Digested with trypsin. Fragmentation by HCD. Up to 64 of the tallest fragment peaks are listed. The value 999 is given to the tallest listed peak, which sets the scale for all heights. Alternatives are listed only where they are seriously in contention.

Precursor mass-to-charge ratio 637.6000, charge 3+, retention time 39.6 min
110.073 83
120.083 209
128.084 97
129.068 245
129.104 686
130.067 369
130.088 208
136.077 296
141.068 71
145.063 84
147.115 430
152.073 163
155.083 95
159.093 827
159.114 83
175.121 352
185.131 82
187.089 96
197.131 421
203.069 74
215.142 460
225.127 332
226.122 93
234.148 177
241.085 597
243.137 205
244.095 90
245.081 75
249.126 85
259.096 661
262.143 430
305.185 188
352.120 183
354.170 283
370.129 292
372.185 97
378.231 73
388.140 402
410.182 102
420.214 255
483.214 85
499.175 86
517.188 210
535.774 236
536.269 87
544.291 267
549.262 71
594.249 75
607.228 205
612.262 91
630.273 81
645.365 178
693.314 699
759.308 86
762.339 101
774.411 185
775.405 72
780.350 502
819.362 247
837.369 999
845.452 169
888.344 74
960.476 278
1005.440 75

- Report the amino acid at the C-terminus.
  Lysine, symbol K.

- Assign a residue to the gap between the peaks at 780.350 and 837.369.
  Difference 57.019, in line with glycine (G) (residue mass 57.021).

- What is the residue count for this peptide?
  17 residues.

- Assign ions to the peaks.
  147.115 is y1 +K; 234.148 is y2 +S; 305.185 is y3 +A; 420.214 is y4 +D; 549.262 is y5 +E; 693.314 is y7 +GS; 780.350 is y8 +S; 837.369 is y9 +G; 243.137 is b2 +EL; 372.185 is b3 +E; 630.273 is b5 +EE; 759.308 is b6 +E; 129.104 is y1-H2O; 130.088 is y1-NH3; 762.339 is y8-H2O; 819.362 is y9-H2O; 410.182 is y9-H2O²⁺; 1005.440 is y10-H2O; 225.127 is b2-H2O; 354.170 is b3-H2O; 483.214 is b4-H2O; 612.262 is b5-H2O; 215.142 is a2; 145.063 is internal GS; 241.085 is internal EE-H2O; 245.081 is internal ED; 259.096 is internal EE; 370.129 is internal EEE-H2O; 388.140 is internal EEE; 159.093 is Imm-W

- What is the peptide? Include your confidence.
  ELEEEEEWGSGSEDASK [very high]

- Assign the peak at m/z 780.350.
  It is y8 at m/z 780.350: the last 8 residues (SGSEDASK), charge 1+.

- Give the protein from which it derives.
  Bone marrow proteoglycan (PRG2, P13727), residues 53 to 69.

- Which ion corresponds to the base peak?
  That peak, m/z 837.369, is y9: the last 9 residues (GSGSEDASK), charge 1+.